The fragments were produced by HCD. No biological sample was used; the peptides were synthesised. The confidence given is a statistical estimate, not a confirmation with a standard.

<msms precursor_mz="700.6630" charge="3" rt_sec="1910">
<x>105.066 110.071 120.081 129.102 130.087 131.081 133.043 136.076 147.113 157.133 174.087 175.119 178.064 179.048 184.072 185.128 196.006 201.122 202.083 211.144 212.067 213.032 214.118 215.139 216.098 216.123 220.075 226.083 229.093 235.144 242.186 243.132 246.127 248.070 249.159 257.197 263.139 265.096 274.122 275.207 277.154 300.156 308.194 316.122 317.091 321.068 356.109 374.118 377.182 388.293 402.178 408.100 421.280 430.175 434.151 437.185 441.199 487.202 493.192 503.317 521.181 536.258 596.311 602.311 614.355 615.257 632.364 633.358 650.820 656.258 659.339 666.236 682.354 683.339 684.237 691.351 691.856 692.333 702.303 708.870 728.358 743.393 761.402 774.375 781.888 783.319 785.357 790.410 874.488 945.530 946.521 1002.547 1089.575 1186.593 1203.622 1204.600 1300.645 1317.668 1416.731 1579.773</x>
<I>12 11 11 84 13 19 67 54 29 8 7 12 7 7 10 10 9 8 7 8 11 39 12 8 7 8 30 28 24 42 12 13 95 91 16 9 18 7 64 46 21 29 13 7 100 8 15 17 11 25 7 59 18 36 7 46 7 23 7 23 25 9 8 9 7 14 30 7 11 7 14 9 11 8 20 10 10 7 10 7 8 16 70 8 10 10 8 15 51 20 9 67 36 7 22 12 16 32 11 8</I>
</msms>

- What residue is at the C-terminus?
  Lysine, i.e. K.

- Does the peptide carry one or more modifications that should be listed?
  Yes, it is modified: carbamidomethylation on C2 and carbamidomethylation on C3.

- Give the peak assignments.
  147.113 = y1, 275.207 = y2, 388.293 = y3, 503.317 = y4, 632.364 = y5, 761.402 = y6, 874.488 = y7, 945.530 = y8, 1002.547 = y9, 1089.575 = y10, 1203.622 = y11, 602.311 = y11++, 1317.668 = y12, 659.339 = y12++, 1416.731 = y13, 708.870 = y13++, 1579.773 = y14, 790.410 = y14++, 248.070 = b2, 408.100 = b3, 521.181 = b4, 684.237 = b5, 783.319 = b6, 129.102 = y1-H2O, 130.087 = y1-NH3, 257.197 = y2-H2O, 614.355 = y5-H2O, 743.393 = y6-H2O, 1186.593 = y11-NH3, 1300.645 = y12-NH3, 650.820 = y12-NH3++, 781.888 = y14-NH3++, 666.236 = b5-H2O, 220.075 = a2, 493.192 = a4, 656.258 = a5, 157.133 = internal AI-CO, 174.087 = internal NS-CO, 184.072 = internal NS-H2O, 185.128 = internal AI, 202.083 = internal NS, 214.118 = internal VN, 215.139 = internal IE-CO, 216.098 = internal SGA, 229.093 = internal NN, 235.144 = internal YV-CO, 242.186 = internal IK, 243.132 = internal IE, 246.127 = internal C[Carbamidomethyl]I-CO, 249.159 = internal IY-CO, 263.139 = internal YV, 274.122 = internal C[Carbamidomethyl]I, 277.154 = internal IY, 321.068 = internal C[Carbamidomethyl]C[Carbamidomethyl], 356.109 = internal EED-H2O, 374.118 = internal EED, 377.182 = internal YVN, 434.151 = internal C[Carbamidomethyl]C[Carbamidomethyl]I, 437.185 = internal C[Carbamidomethyl]IY, 487.202 = internal IEED, 133.043 = Imm-C(cam), 136.076 = Imm-Y

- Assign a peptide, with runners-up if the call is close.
  SC[Carbamidomethyl]C[Carbamidomethyl]IYVNNSGAIEEDIKK
Posterior probability: 99%

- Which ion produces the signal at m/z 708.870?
  Peak at m/z 708.870, assigned y13++: the last 13 residues (VNNSGAIEEDIKK), charge 2+.

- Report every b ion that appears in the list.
  b2, b3, b4, b5 and b6.